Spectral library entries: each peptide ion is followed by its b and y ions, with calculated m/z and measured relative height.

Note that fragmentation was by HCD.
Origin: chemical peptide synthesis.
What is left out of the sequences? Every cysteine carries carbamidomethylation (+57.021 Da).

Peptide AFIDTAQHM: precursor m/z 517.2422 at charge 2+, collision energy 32
(150.058 2.1) [y1]
(219.113 81.2) [b2]
(287.117 93.1) [y2]
(332.197 3.7) [b3]
(408.189 1.7) [y7^2]
(415.176 13.3) [y3]
(447.224 1.7) [b4]
(481.724 0.6) [y8^2]
(486.213 17.5) [y4]
(548.271 1.1) [b5]
(587.261 49.0) [y5]
(702.288 100.0) [y6]
(815.372 69.8) [y7]
(962.440 2.4) [y8]

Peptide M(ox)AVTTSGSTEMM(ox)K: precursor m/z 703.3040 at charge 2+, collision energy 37
(147.113 10.4) [y1]
(219.080 100.0) [b2]
(294.148 16.7) [y2]
(318.148 83.8) [b3]
(425.189 21.6) [y3]
(554.231 8.0) [y4]
(655.279 4.5) [y5]
(751.329 9.2) [b8]
(799.332 13.9) [y7]
(886.365 19.0) [y8]
(987.412 14.3) [y9]
(1088.460 25.9) [y10]
(1187.528 2.6) [y11]

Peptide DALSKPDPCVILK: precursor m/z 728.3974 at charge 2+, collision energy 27
(147.113 9.7) [y1]
(187.071 10.5) [b2]
(260.197 16.7) [y2]
(300.155 23.9) [b3]
(373.281 7.7) [y3]
(387.187 31.3) [b4]
(471.260 1.9) [y8^2]
(472.349 1.7) [y4]
(492.726 3.2) [b9^2]
(515.282 6.1) [b5]
(535.307 13.1) [y9^2]
(542.261 7.5) [b10^2]
(578.823 13.0) [y10^2]
(598.803 3.8) [b11^2]
(612.335 2.5) [b6]
(632.380 0.6) [y5]
(635.365 10.7) [y11^2]
(655.345 0.9) [b12^2]
(670.884 14.0) [y12^2]
(727.362 32.9) [b7]
(729.433 62.2) [y6]
(844.460 2.5) [y7]
(941.512 100.0) [y8]
(984.445 4.6) [b9]
(1069.607 7.9) [y9]
(1083.514 11.7) [b10]
(1156.639 12.8) [y10]
(1196.598 10.4) [b11]
(1269.724 0.7) [y11]
(1309.682 4.7) [b12]

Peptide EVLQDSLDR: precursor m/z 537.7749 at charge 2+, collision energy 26
(175.119 24.7) [y1]
(229.118 41.5) [b2]
(290.146 11.2) [y2]
(367.177 20.5) [y6^2]
(403.230 8.6) [y3]
(423.719 47.6) [y7^2]
(470.261 9.4) [b4]
(490.262 34.8) [y4]
(585.288 15.5) [b5]
(605.289 100.0) [y5]
(672.320 11.2) [b6]
(733.348 60.4) [y6]
(846.432 54.4) [y7]

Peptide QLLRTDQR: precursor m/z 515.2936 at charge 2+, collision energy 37
(175.119 100.0) [y1]
(242.150 11.8) [b2]
(303.178 51.4) [y2]
(364.208 13.5) [b6^2]
(727.410 63.6) [b6]
(855.468 25.6) [b7]

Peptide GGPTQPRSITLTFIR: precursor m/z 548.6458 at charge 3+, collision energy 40
(115.050 10.6) [b2]
(175.119 56.3) [y1]
(212.103 10.3) [b3]
(218.139 0.6) [y3^2]
(268.663 1.1) [y4^2]
(288.203 10.4) [y2]
(313.151 5.3) [b4]
(435.271 19.1) [y3]
(536.319 40.0) [y4]
(553.838 6.9) [y9^2]
(602.364 100.0) [y10^2]
(649.403 20.2) [y5]
(666.393 41.6) [y11^2]
(694.363 0.8) [b7]
(716.917 88.4) [y12^2]
(735.409 0.8) [b14^2]
(750.451 23.7) [y6]
(765.444 20.1) [y13^2]
(781.395 1.8) [b8]
(793.954 0.5) [y14^2]
(863.535 4.5) [y7]
(894.479 0.7) [b9]
(950.567 13.1) [y8]
(995.527 1.1) [b10]